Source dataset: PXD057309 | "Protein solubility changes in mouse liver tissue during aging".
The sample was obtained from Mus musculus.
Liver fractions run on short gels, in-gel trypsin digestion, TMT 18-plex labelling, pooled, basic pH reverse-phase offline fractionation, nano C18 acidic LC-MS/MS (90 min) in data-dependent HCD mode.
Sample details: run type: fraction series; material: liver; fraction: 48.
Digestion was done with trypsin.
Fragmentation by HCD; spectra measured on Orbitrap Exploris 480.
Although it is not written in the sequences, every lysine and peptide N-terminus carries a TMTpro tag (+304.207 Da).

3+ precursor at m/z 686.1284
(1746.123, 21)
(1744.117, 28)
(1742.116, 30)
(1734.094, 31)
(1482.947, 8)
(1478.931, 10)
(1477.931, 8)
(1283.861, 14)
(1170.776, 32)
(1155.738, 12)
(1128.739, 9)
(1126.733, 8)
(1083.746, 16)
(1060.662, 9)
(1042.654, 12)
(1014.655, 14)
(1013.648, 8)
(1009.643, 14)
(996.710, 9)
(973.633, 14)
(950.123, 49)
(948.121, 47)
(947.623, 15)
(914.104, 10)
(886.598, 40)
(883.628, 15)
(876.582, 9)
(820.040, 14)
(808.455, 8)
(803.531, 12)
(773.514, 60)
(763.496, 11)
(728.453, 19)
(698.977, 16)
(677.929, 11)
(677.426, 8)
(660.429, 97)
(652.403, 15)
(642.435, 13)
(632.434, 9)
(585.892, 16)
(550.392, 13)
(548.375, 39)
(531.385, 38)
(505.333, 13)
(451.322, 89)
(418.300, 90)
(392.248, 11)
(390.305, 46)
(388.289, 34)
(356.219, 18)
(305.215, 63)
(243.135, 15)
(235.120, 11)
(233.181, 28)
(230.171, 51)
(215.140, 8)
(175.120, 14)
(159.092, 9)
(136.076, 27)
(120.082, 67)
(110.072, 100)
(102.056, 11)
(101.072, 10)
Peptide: ILEIISSLKK
Confidence: 0.99
PTMs: only the fixed ones; Monoisotopic mass: 2055.3489 Da; Precursor mass error: +7.0 ppm; Intensity explained: 50%; Bond coverage: 9 of 9; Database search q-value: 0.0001; Protein match: Beta-hexosaminidase subunit beta (Hexb, P20060); Organism: Mus musculus
Annotated peaks:
m/z 102.056: Imm-E
m/z 215.140: LE-CO internal
m/z 243.135: LE internal
m/z 305.215: cleaved tag
m/z 356.219: LEI internal
m/z 390.305: a1+
m/z 418.300: b1+
m/z 451.322: y1+
m/z 531.385: b2+
m/z 585.892: y5++
m/z 632.434: a3+
m/z 642.435: y6++
m/z 660.429: b3+
m/z 698.977: y7++
m/z 763.496: y8++
m/z 773.514: b4+
m/z 803.531: b9++
m/z 820.040: y9++
m/z 883.628: y2+
m/z 886.598: b5+
m/z 973.633: b6+
m/z 996.710: y3+
m/z 1042.654: b7-H2O+
m/z 1060.662: b7+
m/z 1083.746: y4+
m/z 1155.738: b8-H2O+
m/z 1170.776: y5+
m/z 1283.861: y6+